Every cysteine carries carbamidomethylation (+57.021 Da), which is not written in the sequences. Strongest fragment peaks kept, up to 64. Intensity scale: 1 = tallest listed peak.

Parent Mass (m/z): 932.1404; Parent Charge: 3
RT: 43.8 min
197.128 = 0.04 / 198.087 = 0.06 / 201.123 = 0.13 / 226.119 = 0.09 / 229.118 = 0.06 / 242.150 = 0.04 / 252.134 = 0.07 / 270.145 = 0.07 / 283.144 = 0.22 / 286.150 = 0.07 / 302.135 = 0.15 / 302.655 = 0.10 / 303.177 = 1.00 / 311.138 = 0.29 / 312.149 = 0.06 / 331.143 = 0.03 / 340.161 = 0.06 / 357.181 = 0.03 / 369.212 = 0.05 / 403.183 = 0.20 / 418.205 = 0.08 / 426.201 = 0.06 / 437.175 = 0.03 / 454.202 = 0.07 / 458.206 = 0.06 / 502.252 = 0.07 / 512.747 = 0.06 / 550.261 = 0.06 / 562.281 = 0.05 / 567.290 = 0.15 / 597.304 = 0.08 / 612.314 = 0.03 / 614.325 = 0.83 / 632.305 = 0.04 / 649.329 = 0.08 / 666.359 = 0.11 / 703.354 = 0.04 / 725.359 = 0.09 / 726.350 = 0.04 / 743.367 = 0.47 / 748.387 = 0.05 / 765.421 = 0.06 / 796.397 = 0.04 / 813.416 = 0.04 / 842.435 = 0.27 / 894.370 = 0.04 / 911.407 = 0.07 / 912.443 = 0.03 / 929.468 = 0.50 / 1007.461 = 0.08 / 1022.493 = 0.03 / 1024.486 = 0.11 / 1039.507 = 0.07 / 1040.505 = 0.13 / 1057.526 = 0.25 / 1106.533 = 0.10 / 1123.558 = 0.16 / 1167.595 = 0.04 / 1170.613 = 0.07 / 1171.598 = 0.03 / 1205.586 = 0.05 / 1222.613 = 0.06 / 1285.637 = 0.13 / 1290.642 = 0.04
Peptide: YFFPQNNLVVTSVDIQSVEPVDQR
Match probability: 99%
Modified residues: none
Monoisotopic mass: 2793.3974 Da
Share of listed intensity explained: 82%
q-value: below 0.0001
Observed mass: 2793.399 Da
Fragment matches:
197.128 → internal-PV
201.123 → internal-VT
226.119 → internal-PQ
229.118 → internal-DI
242.150 → internal-IQ
283.144 → a2
286.150 → y2-NH3
302.135 → internal-SVD
303.177 → y2
311.138 → b2
340.161 → internal-PQN
403.183 → internal-TSVD
418.205 → y3
454.202 → internal-PQNN
458.206 → b3
567.290 → internal-PQNNL
597.304 → y5-NH3
614.325 → y5
666.359 → internal-PQNNLV
725.359 → y6-H2O
743.367 → y6
842.435 → y7
894.370 → b7-NH3
911.407 → b7
912.443 → y8-NH3
929.468 → y8
1007.461 → b8-NH3
1024.486 → b8
1039.507 → y9-H2O
1040.505 → y9-NH3
1057.526 → y9
1106.533 → b9-NH3
1123.558 → b9
1170.613 → y10
1222.613 → b10
1285.637 → y11

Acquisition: The sample was taken from Echinococcus multilocularis. Sample details: material: metacestode vesicle tissue; method: nanoLC C18, Q Exactive, data-dependent label-free. The peptides come from proteins digested with trypsin. Precursors were fragmented using HCD.